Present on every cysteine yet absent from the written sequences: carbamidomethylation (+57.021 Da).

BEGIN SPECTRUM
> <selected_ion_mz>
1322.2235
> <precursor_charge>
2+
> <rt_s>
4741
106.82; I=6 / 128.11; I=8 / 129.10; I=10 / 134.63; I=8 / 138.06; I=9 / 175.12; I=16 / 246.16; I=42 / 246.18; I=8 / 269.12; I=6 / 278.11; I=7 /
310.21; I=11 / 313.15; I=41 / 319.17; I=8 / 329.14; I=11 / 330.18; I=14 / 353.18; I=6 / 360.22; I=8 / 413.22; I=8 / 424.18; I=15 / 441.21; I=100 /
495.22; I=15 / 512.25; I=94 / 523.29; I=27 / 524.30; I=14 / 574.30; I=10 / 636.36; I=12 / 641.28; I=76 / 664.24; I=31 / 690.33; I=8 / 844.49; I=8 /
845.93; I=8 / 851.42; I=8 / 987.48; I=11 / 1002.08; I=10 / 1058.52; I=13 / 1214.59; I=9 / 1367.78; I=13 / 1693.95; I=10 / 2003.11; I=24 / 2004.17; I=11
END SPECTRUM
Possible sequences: {"[+26.0157]-TGQQAEPLVVDLKDLFQVIYNVK": "weak, 40%", "other": "weak, 60%"}
Observed mass: 2642.432 Da
Assignments: 129.10: y1-H2O, 246.18: y2, 278.11: internal-YN, 310.21: internal-PLV, 313.15: b3, 329.14: internal-QAE, 360.22: y3, 424.18: b4-NH3, 441.21: b4, 495.22: b5-NH3, 512.25: b5, 523.29: y4, 524.30: internal-PLVVD, 636.36: y5, 641.28: b6, 851.42: b8, 1002.08: y17++, 1693.95: y14

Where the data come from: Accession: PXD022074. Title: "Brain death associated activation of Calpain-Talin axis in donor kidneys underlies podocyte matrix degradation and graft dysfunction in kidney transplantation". Sample: Homo sapiens. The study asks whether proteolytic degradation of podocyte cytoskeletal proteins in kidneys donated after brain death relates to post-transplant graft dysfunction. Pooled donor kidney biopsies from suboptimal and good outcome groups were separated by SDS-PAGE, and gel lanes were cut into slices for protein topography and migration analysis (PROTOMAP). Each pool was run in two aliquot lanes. Experimental condition: run type: fraction series; material: kidney cortex biopsy, pooled; fraction: gel slice 11. Digestion was done with trypsin. The data come from Q Exactive HF.